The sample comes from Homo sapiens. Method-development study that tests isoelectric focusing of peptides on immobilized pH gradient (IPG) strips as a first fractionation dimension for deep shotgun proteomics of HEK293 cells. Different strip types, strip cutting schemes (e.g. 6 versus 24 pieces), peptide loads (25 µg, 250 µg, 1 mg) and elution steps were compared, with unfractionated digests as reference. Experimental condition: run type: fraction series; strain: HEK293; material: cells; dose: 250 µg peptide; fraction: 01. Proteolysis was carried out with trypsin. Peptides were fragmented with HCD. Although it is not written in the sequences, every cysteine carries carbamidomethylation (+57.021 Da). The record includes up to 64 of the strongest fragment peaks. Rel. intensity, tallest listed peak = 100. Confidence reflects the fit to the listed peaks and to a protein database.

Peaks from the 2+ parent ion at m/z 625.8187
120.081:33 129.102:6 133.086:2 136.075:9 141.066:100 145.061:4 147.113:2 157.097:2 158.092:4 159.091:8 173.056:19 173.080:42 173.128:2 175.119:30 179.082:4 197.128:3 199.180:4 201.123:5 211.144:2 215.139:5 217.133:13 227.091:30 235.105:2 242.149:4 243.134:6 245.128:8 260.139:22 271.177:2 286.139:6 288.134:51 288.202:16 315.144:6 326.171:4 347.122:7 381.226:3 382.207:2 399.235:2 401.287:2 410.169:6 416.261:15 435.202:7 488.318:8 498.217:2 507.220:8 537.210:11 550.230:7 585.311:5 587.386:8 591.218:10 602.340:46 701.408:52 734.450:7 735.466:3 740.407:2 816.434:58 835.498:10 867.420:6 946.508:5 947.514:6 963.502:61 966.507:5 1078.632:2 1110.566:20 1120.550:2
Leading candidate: [Carbamyl]-PFFDVWQLR
Conf.: firm, 99%
Chemical formula: C61H83N15O14
Theoretical neutral mass: 1249.6244 Da
Intensity explained: 66%
Backbone bonds with an ion: 8 of 8
From protein: Methionine synthase (MTR, Q99707)
Residues whose order the peaks leave open: none
Labelled peaks:
120.08,imm. F
141.07,b1
158.09,y1-NH3
159.09,imm. W
175.12,y1
242.15,int QL
260.14,a2
271.18,y2-NH3
288.13,b2
288.20,y2
315.14,int WQ
399.24,y3-NH3
410.17,int FFD
416.26,y3
435.20,b3
550.23,b4
585.31,y4-NH3
602.34,y4
701.41,y5
816.43,y6
963.50,y7
1110.57,y8